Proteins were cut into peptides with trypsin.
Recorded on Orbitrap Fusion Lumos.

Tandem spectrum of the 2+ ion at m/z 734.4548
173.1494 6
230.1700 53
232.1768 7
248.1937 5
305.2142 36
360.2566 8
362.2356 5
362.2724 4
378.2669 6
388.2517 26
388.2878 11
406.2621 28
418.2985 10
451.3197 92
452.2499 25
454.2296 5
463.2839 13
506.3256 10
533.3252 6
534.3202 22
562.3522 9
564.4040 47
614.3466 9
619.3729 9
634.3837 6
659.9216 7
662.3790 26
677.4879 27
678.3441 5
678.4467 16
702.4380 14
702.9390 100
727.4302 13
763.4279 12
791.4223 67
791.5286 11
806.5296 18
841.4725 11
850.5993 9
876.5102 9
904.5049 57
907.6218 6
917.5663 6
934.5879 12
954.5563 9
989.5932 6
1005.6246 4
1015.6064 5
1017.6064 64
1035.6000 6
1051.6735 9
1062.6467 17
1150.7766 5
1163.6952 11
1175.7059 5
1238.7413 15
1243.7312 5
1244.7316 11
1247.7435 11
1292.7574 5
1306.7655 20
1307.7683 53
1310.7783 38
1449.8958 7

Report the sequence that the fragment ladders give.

Precursor (2+) at m/z 734.4548: neutral mass 1466.895 Da.

y series read C-terminus first; origin at water plus a proton (19.018):
y1 451.3197: +432.3019 = K(+304.21)
y2 564.4040: +113.0843 = L/I
y3 677.4879: +113.0839 = L/I
y4 806.5296: +129.0417 = E
y5 934.5879: +128.0583 = Q
y6 1005.6246: +71.0367 = A
y7 1062.6467: +57.0221 = G
The gap from the last y ion to the whole peptide (MH+) is 405.26, which corresponds to T with the terminal +304.21

The b series is read from the N-terminus and starts from a proton (1.007):
b1 406.2621: +405.2548 = T with the terminal +304.21
b2 463.2839: +57.0218 = G
b3 534.3202: +71.0363 = A
b4 662.3790: +128.0588 = Q
b5 791.4223: +129.0433 = E
b6 904.5049: +113.0826 = L/I
From the last b ion to the whole peptide (MH+, less water): 545.39 = a gap (could be K(+304.21) + L/I, in either order)

It matches [+304.2071]-TGAQELLK[+304.2071], which is 1466.895 Da by calculation. Telling L from I takes more than these masses.

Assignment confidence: very high
Peak identities: y1 = 451.3197, b5 = 791.4223, b6 = 904.5049, y2 = 564.4040, intact tag = 305.2142, b1 = 406.2621, y3 = 677.4879, b4 = 662.3790, b3 = 534.3202, y4 = 806.5296, y7 = 1062.6467, b2 = 463.2839, a5 = 763.4279, y5 = 934.5879, a3 = 506.3256, a6 = 876.5102, a4 = 634.3837, a1 = 378.2669, y5-NH3 = 917.5663, y6 = 1005.6246